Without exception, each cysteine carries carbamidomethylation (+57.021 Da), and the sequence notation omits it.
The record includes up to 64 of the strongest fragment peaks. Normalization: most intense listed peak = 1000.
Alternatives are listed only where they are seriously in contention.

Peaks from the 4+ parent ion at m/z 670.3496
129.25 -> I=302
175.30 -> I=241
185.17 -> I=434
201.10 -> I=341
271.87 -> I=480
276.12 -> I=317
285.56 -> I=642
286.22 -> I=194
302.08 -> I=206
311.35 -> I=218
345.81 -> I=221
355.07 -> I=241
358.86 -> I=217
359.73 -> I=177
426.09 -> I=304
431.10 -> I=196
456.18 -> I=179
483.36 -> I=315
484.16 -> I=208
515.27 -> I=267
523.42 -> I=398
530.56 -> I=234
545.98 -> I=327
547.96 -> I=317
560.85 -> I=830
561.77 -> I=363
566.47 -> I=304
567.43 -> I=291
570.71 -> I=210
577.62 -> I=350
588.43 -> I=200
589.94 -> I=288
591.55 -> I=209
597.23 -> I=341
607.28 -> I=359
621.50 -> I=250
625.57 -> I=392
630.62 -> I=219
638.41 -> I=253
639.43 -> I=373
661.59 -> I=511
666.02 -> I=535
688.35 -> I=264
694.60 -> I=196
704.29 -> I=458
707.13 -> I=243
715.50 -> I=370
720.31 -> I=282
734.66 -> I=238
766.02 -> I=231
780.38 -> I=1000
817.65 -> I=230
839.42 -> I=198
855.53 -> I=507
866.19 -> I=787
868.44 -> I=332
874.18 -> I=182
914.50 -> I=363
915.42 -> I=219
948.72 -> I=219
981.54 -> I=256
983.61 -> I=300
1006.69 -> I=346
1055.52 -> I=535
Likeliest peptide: RRQEPPSPPPASEEPSLPNRPSPR (very strong)
PTMs: none | Molecular formula: C114H184N38O37 | Intensity explained: 33% | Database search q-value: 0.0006 | Neutral mass: 2677.369 Da
Matched peaks: a1 at 129.25, y1 at 175.30, y4 at 456.18, b9 2+ at 523.42, y10 2+ at 560.85, b11 2+ at 607.28, y11 2+ at 625.57, p-H2O 4+ at 666.02, b13 2+ at 715.50, b14 2+ at 780.38, y15 2+ at 817.65, y16 2+ at 866.19, y17 2+ at 914.50, y19 2+ at 1006.69, y20 2+ at 1055.52

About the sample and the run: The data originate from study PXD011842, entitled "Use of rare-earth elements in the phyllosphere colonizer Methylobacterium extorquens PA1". The origin of the sample is Methylorubrum extorquens PA1. Experimental condition: strain: PA1; material: bacterial cells. Digestion: trypsin. Instrument: Orbitrap Fusion (fragmentation by HCD). Fragment masses are of low resolution, good to about 0.5 m/z.